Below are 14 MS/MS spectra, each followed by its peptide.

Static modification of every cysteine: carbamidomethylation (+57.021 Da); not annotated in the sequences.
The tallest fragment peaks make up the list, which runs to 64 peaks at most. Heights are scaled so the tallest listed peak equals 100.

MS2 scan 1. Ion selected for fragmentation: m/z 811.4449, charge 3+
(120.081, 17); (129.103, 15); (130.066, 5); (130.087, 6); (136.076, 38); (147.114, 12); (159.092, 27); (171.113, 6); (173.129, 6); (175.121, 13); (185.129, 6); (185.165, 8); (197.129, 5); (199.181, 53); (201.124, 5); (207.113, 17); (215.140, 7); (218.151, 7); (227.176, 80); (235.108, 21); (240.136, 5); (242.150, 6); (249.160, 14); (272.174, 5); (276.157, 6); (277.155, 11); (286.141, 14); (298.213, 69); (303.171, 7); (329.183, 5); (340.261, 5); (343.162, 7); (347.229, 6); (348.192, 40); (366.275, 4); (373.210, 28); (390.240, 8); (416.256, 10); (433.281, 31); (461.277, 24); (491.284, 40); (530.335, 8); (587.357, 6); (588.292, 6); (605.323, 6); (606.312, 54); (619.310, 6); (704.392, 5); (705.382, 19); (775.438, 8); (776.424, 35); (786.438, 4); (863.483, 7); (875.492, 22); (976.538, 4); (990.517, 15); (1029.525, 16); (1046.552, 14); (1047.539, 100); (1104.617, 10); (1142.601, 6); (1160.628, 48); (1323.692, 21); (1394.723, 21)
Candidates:
1. VLNGHLTQLQWIDQNAAALQAK - 0.90
Elemental formula: C108H174N32O32 | Protein match: Nucleoporin NSP1 (SMACR_00627, A0A8S8ZWC7)
Peak labels:
* 776.42 = y14-H2O++
* 159.09 = imm W
* 1029.53 = y10
* 129.10 = y1-H2O
* 147.11 = y1
* 1104.62 = b10
* 530.34 = y5
* 185.17 = a2
* 863.48 = b8
* 218.15 = y2
* 1142.60 = y11
* 130.09 = y1-NH3
* 329.18 = y3-NH3
* 201.12 = y2-NH3
* 976.54 = b9
* 786.44 = y8

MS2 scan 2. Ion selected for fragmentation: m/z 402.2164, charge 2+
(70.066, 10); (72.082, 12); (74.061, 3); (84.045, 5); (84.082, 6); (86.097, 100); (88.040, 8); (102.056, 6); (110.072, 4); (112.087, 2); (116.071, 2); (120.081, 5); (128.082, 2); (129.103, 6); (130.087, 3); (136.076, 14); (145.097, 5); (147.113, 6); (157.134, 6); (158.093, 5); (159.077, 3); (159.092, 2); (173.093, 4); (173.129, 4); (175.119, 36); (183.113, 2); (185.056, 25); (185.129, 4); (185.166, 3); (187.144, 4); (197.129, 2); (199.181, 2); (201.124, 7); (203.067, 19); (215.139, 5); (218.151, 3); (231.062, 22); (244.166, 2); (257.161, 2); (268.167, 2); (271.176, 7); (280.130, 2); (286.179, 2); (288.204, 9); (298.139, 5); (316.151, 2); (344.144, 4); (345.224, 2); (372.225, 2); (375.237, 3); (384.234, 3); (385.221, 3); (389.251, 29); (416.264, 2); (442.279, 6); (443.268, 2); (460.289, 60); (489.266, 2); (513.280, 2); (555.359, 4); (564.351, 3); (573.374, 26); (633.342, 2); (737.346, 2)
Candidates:
1. DDLATLR - 0.99
Elemental formula: C33H58N10O13 | Protein match: Eukaryotic translation initiation factor 3 subunit G (TIF35, A0A8S8ZI07)
Peak labels:
* 86.10 = imm L/I
* 460.29 = y4
* 175.12 = y1
* 389.25 = y3
* 573.37 = y5
* 231.06 = b2
* 203.07 = a2
* 288.20 = y2
* 88.04 = a1
* 271.18 = y2-NH3
* 157.13 = int LA-CO
* 442.28 = y4-H2O
* 145.10 = int AT-CO
* 158.09 = y1-NH3
* 215.14 = int TL
* 555.36 = y5-H2O
* 173.09 = int AT
* 187.14 = int TL-CO
* 344.14 = b3
* 185.13 = int LA
* 74.06 = imm T
* 268.17 = int LAT-H2O
* 112.09 = imm R-NH3
* 197.13 = int TL-H2O
* 372.23 = y3-NH3
* 286.18 = int LAT
* 316.15 = a3

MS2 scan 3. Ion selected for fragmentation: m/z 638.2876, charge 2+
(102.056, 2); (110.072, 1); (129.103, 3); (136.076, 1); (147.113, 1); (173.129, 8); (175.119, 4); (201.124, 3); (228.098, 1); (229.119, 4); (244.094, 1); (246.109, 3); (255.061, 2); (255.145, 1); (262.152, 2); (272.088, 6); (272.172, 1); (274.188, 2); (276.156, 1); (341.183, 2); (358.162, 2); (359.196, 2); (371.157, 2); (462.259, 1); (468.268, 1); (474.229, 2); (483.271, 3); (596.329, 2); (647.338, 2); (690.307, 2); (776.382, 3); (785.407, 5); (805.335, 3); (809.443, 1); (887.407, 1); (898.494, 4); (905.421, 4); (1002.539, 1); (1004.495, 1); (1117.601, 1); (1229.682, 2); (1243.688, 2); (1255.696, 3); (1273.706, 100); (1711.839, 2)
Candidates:
1. LDEIDSEPDSR - 0.90
Elemental formula: C51H82N14O24 | Protein match: Uncharacterized protein (SMACR_01089, A0A8S8ZFK4)
Peak labels:
* 175.12 = y1
* 229.12 = b2
* 201.12 = a2
* 805.34 = y7
* 262.15 = y2
* 358.16 = b3
* 102.06 = imm E
* 474.23 = y4
* 690.31 = y6

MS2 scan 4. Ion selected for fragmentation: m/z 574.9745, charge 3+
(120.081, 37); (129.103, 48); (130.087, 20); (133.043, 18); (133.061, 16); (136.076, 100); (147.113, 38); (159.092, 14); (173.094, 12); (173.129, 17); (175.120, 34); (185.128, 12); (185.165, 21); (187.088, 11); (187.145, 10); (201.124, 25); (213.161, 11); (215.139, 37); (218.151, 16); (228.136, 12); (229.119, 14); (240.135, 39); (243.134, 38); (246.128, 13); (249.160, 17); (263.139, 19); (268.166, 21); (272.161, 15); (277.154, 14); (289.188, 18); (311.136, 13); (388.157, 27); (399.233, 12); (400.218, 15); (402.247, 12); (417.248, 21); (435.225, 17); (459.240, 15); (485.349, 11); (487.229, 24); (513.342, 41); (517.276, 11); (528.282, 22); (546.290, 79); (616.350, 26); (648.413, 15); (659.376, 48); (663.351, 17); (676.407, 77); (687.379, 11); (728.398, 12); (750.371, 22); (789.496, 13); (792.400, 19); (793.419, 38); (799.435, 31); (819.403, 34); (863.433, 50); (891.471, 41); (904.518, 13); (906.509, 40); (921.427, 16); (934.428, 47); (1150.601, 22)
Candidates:
1. KLTGLYLDCLEQAAK - 0.99
Elemental formula: C76H127N19O24S | Protein match: Fatty acid synthase subunit alpha (SMACR_00841, A0A8S8ZM27)
Peak labels:
* 136.08 = imm Y
* 546.29 = y5
* 676.41 = b6
* 129.10 = y1-H2O
* 659.38 = y6
* 934.43 = y8
* 513.34 = b5
* 147.11 = y1
* 819.40 = y7
* 201.12 = y2-NH3
* 528.28 = y5-H2O
* 417.25 = y4
* 130.09 = y1-NH3
* 289.19 = y3
* 133.04 = imm C(cam)
* 435.23 = int TGLY
* 218.15 = y2
* 400.22 = y4-NH3
* 648.41 = a6
* 272.16 = y3-NH3
* 789.50 = b7
* 904.52 = b8
* 485.35 = a5

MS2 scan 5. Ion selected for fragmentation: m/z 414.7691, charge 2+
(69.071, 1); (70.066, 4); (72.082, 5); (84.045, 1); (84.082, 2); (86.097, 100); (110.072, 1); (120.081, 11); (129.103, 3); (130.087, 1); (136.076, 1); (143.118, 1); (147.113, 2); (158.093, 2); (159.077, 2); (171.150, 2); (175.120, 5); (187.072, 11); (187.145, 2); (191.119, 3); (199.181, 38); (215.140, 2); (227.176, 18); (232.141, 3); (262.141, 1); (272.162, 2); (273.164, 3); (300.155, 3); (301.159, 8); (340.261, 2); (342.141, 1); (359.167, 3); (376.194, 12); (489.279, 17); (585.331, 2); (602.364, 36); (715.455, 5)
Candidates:
1. LLLISNR - 0.99
Elemental formula: C37H69N11O10 | Protein match: Trehalose-6-phosphate synthase (SMACR_06043, A0A8S8ZHB7)
Peak labels:
* 86.10 = imm L/I
* 199.18 = a2
* 602.36 = y5
* 227.18 = b2
* 489.28 = y4
* 376.19 = y3
* 175.12 = y1
* 715.46 = y6
* 359.17 = y3-NH3
* 585.33 = y5-NH3
* 158.09 = y1-NH3
* 340.26 = b3

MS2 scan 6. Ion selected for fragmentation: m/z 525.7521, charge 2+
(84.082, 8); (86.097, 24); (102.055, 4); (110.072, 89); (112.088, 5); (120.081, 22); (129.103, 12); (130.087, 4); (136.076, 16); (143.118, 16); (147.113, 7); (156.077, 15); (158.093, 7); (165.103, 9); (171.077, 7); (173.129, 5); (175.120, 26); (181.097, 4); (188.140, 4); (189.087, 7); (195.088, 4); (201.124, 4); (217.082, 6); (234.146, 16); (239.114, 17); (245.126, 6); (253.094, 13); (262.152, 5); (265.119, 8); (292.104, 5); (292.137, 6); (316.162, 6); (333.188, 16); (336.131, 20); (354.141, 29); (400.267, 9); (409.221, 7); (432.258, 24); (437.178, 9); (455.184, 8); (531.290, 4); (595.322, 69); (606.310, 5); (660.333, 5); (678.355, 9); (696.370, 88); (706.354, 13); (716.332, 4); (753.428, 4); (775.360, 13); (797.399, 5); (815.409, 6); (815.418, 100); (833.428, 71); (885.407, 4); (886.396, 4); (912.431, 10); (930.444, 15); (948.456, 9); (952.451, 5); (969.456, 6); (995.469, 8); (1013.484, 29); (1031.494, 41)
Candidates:
1. LSEDGSDLSK - 0.90
Elemental formula: C42H71N11O20 | Protein match: Sulfite reductase [NADPH] subunit beta (SMACR_07163, A0A8S8ZTY8)
Peak labels:
* 86.10 = imm L/I
* 234.15 = y2
* 129.10 = y1-H2O
* 84.08 = imm K-NH3
* 147.11 = y1
* 173.13 = a2
* 606.31 = y6
* 886.40 = b9-H2O
* 130.09 = y1-NH3
* 201.12 = b2
* 102.06 = imm E

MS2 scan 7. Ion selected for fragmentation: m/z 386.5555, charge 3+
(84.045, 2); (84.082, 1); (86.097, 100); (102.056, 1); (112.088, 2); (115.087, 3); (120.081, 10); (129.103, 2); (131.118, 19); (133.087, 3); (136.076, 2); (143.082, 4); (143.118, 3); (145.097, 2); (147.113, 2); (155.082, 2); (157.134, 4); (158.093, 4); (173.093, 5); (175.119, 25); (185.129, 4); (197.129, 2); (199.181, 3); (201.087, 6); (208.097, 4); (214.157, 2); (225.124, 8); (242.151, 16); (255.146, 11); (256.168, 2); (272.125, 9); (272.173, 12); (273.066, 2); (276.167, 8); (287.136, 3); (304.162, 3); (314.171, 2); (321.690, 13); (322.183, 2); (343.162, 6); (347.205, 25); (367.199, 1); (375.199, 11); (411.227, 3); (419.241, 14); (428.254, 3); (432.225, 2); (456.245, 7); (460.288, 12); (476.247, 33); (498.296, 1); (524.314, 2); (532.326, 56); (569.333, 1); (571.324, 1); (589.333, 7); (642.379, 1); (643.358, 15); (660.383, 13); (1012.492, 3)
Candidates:
1. LAAEALITAER - 0.99
Elemental formula: C50H88N14O17 | Protein match: BCAS2 protein (SMACR_03234, A0A8S8ZWN6)
Peak labels:
* 86.10 = imm L/I
* 476.25 = y4
* 175.12 = y1
* 375.20 = y3
* 272.13 = int AAE
* 589.33 = y5
* 456.25 = b5
* 343.16 = int AAEA
* 158.09 = y1-NH3
* 185.13 = b2
* 157.13 = a2
* 304.16 = y2
* 287.14 = y2-NH3
* 428.25 = a5
* 256.17 = b3
* 112.09 = imm R-NH3
* 84.05 = imm E-H2O
* 314.17 = int EAL
* 367.20 = b4-H2O
* 571.32 = y5-H2O
* 569.33 = b6
* 102.06 = imm E

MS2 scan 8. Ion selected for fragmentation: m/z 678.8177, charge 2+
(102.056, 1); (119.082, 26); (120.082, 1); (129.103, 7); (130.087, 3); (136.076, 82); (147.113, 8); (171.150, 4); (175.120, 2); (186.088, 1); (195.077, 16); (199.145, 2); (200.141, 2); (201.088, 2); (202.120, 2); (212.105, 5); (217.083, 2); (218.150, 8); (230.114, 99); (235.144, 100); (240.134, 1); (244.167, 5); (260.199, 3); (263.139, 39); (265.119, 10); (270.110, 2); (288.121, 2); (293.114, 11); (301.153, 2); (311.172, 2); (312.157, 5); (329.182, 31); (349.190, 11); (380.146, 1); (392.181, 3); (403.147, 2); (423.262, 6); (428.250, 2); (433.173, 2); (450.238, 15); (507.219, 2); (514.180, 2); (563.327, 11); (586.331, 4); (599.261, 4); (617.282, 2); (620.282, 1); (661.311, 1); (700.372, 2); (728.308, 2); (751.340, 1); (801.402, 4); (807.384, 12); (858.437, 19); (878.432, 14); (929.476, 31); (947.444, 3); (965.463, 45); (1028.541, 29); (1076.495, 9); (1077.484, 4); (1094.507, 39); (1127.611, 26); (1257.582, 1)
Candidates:
1. VYESAEDLTMAK - 0.90
Elemental formula: C58H93N13O22S | Protein match: Catalase (SMACR_04557, A0A8S8ZIV8)
Peak labels:
* 235.14 = a2
* 136.08 = imm Y
* 965.46 = y9
* 1094.51 = y10
* 263.14 = b2
* 450.24 = y4
* 878.43 = y8
* 807.38 = y7
* 563.33 = y5
* 293.11 = int YE
* 349.19 = y3
* 265.12 = int YE-CO
* 1076.50 = y10-H2O
* 147.11 = y1
* 218.15 = y2
* 129.10 = y1-H2O
* 1077.48 = y10-NH3
* 130.09 = y1-NH3
* 947.44 = y9-H2O
* 392.18 = b3
* 288.12 = int ESA
* 200.14 = y2-H2O
* 270.11 = int ESA-H2O
* 201.09 = int AE
* 217.08 = int ES
* 403.15 = int SAED
* 620.28 = y11-H2O++
* 1257.58 = y11
* 102.06 = imm E
* 380.15 = int YES

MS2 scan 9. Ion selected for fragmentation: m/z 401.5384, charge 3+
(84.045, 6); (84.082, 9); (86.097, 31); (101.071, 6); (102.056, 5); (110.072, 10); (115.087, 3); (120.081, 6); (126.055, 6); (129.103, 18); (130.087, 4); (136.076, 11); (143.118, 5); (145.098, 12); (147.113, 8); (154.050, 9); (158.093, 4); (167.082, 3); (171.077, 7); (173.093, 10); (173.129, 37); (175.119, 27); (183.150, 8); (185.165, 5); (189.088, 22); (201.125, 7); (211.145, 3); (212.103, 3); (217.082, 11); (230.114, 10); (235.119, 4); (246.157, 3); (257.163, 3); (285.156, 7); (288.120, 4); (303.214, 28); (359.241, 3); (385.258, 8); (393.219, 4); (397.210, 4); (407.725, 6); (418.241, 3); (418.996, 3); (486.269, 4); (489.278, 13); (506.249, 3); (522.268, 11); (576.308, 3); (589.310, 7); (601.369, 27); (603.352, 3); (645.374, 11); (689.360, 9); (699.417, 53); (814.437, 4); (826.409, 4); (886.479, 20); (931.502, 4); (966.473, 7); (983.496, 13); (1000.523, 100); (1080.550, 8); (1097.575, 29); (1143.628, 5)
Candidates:
1. SETADPLADKR - 0.99
Elemental formula: C49H83N15O20 | Protein match: Rho-GTPase-activating protein 8 (SMACR_06590, A0A8S9A0T3)
Peak labels:
* 699.42 = y6
* 86.10 = imm L/I
* 303.21 = y2
* 175.12 = y1
* 189.09 = a2
* 489.28 = y4
* 217.08 = b2
* 84.08 = imm K-NH3
* 407.73 = y7++
* 84.05 = imm E-H2O
* 102.06 = imm E
* 158.09 = y1-NH3
* 288.12 = int TAD
* 397.21 = int ADPL
* 814.44 = y7
* 418.24 = y3

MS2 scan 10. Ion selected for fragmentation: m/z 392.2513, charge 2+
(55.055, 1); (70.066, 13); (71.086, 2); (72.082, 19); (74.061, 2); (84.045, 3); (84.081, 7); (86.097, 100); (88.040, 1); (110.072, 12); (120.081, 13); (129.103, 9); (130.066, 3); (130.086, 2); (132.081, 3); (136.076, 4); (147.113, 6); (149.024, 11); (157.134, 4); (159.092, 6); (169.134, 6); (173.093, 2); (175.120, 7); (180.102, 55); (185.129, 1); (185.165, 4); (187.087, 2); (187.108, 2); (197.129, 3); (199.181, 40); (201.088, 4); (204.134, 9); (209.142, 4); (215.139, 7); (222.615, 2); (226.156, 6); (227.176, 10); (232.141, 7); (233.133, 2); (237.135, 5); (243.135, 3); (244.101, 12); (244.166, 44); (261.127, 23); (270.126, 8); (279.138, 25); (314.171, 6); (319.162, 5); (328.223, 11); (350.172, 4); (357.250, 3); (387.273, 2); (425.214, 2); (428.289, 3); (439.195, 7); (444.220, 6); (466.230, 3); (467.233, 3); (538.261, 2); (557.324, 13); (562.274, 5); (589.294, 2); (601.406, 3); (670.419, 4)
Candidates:
1. LLEAIPK - 0.99
Elemental formula: C37H66N8O10 | Protein match: Sulfite reductase [NADPH] subunit beta (SMACR_07163, A0A8S8ZTY8)
Peak labels:
* 86.10 = imm L/I
* 244.17 = y2
* 199.18 = a2
* 70.07 = imm P
* 557.32 = y5
* 328.22 = a3
* 227.18 = b2
* 129.10 = y1-H2O
* 215.14 = int LE-CO
* 84.08 = imm K-NH3
* 314.17 = int LEA
* 226.16 = y2-H2O
* 147.11 = y1
* 201.09 = int EA
* 670.42 = y6
* 157.13 = int AI-CO
* 243.14 = int LE
* 428.29 = y4
* 84.05 = imm E-H2O
* 357.25 = y3
* 130.09 = y1-NH3
* 173.09 = int EA-CO
* 185.13 = int AI

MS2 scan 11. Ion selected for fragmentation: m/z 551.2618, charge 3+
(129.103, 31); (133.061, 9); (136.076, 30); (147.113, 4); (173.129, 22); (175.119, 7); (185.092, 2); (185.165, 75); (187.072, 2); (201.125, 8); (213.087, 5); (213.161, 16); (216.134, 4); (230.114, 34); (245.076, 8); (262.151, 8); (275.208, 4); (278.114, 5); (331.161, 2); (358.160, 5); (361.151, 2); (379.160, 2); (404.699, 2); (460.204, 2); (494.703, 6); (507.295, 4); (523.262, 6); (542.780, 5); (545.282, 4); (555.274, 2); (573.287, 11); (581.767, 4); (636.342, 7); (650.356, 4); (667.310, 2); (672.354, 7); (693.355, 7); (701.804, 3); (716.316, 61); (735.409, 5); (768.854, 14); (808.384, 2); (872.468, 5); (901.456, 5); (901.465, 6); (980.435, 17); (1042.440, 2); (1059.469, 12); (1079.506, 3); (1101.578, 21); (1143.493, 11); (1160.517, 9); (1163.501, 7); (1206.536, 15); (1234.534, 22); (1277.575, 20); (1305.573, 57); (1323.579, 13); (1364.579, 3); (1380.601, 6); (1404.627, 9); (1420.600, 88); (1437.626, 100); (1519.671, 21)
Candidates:
1. SKDEIVGDDGETMKK - 0.90
Elemental formula: C67H114N18O28S | Protein match: Proteasome subunit alpha type (SMACR_06755, A0A8S8ZT95)
Peak labels:
* 129.10 = y1-H2O
* 980.44 = y9
* 573.29 = b5
* 672.35 = b6
* 636.34 = y5
* 693.36 = y6
* 216.13 = b2
* 507.30 = y4
* 275.21 = y2
* 147.11 = y1
* 1079.51 = y10
* 460.20 = b4
* 404.70 = y7++
* 555.27 = b5-H2O
* 808.38 = y7
* 331.16 = b3

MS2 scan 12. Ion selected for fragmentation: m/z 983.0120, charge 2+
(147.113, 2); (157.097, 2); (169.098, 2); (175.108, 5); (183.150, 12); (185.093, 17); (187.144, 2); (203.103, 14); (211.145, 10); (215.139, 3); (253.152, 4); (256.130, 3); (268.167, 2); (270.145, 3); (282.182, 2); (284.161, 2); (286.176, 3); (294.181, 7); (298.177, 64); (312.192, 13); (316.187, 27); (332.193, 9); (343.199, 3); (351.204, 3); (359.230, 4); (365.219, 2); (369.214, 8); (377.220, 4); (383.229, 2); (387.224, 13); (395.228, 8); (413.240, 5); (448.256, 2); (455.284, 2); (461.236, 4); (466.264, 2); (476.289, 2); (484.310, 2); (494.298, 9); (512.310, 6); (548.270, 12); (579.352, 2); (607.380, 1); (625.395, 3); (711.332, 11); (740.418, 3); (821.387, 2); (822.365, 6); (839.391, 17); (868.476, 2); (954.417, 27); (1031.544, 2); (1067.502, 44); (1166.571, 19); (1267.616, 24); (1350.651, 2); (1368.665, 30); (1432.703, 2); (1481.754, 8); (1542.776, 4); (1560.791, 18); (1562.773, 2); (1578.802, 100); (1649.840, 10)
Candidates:
1. TTLAPLTTVIDQYSEGQK - 0.99
Elemental formula: C86H141N21O31 | Protein match: Biotin carboxylase (SMACR_09567, A0A8S8ZG96)
Peak labels:
* 1578.80 = y14
* 298.18 = b3-H2O
* 1067.50 = y9
* 1368.67 = y12
* 316.19 = b3
* 954.42 = y8
* 1267.62 = y11
* 1166.57 = y10
* 1560.79 = y14-H2O
* 839.39 = y7
* 185.09 = b2-H2O
* 203.10 = b2
* 387.22 = b4
* 312.19 = int PLT
* 548.27 = y5
* 183.15 = int PL-CO
* 711.33 = y6
* 1649.84 = y15
* 211.15 = int PL
* 332.19 = y3
* 1481.75 = y13
* 369.21 = b4-H2O
* 294.18 = int PLT-H2O
* 822.37 = y7-NH3
* 512.31 = int PLTTV
* 175.11 = a2
* 413.24 = int PLTT
* 359.23 = a4
* 461.24 = y4
* 625.40 = int PLTTVI
* 286.18 = int TLA
* 215.14 = int TL
* 282.18 = int LAP
* 821.39 = y7-H2O
* 147.11 = y1
* 466.26 = b5-H2O
* 579.35 = b6-H2O
* 268.17 = int TLA-H2O
* 187.14 = int TL-CO
* 1350.65 = y12-H2O
* 383.23 = int TLAP
* 169.10 = int AP

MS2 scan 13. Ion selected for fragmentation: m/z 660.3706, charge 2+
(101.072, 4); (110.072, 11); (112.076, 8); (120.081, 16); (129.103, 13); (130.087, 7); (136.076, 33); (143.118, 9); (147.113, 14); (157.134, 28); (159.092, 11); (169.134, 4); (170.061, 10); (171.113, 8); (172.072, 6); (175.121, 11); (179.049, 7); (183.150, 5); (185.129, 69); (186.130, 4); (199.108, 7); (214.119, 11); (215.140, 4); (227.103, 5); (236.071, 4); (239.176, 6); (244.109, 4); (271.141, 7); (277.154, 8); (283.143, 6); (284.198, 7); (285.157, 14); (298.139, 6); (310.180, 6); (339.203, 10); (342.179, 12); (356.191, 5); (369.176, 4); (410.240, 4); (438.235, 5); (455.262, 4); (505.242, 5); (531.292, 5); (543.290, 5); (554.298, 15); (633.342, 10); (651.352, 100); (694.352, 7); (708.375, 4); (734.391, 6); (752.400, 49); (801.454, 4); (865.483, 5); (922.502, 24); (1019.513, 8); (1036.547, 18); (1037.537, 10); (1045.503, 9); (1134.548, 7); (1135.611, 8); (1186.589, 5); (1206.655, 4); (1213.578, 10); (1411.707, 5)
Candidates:
1. IAVNGITPPFYK - 0.99
Elemental formula: C64H98N14O16 | Protein match: Peptidase A1 domain-containing protein (SMACR_03712, A0A8S8ZYK3)
Peak labels:
* 651.35 = y5
* 185.13 = b2
* 752.40 = y6
* 136.08 = imm Y
* 157.13 = a2
* 922.50 = y8
* 1036.55 = y9
* 120.08 = imm F
* 554.30 = y4
* 147.11 = y1
* 285.16 = int AVN
* 129.10 = y1-H2O
* 342.18 = int PPF
* 214.12 = int VN
* 143.12 = int AV-CO
* 171.11 = int AV
* 1135.61 = y10
* 1019.51 = y9-NH3
* 284.20 = b3
* 130.09 = y1-NH3
* 271.14 = int VNG
* 199.11 = int TP
* 172.07 = int NG
* 734.39 = y6-H2O
* 310.18 = y2
* 865.48 = y7
* 505.24 = int PPFY
* 438.24 = b5-NH3
* 186.13 = b2 isotope
* 215.14 = int IT
* 1206.66 = y11
* 455.26 = b5

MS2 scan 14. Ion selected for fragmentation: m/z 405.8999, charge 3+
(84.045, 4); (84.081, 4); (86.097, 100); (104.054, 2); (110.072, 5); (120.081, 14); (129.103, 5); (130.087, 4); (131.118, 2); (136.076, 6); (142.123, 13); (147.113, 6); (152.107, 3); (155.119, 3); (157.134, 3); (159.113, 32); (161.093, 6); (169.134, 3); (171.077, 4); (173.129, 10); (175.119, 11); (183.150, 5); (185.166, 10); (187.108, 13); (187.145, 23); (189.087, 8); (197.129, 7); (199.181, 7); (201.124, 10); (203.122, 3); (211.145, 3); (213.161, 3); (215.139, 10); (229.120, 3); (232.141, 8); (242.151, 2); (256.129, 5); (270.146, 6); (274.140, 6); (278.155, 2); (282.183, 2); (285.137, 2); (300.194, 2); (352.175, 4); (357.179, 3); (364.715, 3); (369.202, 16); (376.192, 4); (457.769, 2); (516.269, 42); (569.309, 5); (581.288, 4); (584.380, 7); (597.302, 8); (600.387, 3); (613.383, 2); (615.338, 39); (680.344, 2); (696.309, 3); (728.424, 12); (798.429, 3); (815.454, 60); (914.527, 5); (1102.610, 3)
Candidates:
1. ITSVSLVFHGR - 0.99
Elemental formula: C55H90N16O15 | Protein match: ABC transporter domain-containing protein (SMACR_05099, A0A8S8ZWU8)
Peak labels:
* 86.10 = imm L/I
* 815.45 = y7
* 516.27 = y4
* 615.34 = y5
* 159.11 = int SV-CO
* 187.15 = a2
* 369.20 = y3
* 120.08 = imm F
* 187.11 = int SV
* 728.42 = y6
* 175.12 = y1
* 201.12 = int SL
* 185.17 = int LV-CO
* 215.14 = b2
* 173.13 = int SL-CO
* 232.14 = y2
* 189.09 = int TS
* 197.13 = b2-H2O
* 274.14 = int SVS
* 161.09 = int TS-CO
* 256.13 = int SVS-H2O
* 914.53 = y8
* 110.07 = imm H
* 171.08 = int TS-H2O
* 352.18 = y3-NH3
* 798.43 = y7-NH3
* 213.16 = int LV
* 1102.61 = y10
* 364.72 = y6++
* 282.18 = int VSL-H2O
* 300.19 = int VSL
* 457.77 = y8++
* 285.14 = int FH

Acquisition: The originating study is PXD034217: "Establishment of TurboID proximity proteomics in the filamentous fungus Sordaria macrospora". Species of origin: Sordaria macrospora. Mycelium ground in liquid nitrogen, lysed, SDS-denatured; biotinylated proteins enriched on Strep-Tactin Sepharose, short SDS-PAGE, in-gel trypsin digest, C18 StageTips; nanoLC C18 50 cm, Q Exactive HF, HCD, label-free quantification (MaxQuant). Proteolysis: trypsin. Data acquired on Q Exactive HF. Note that fragments of known charge are reported as if singly charged.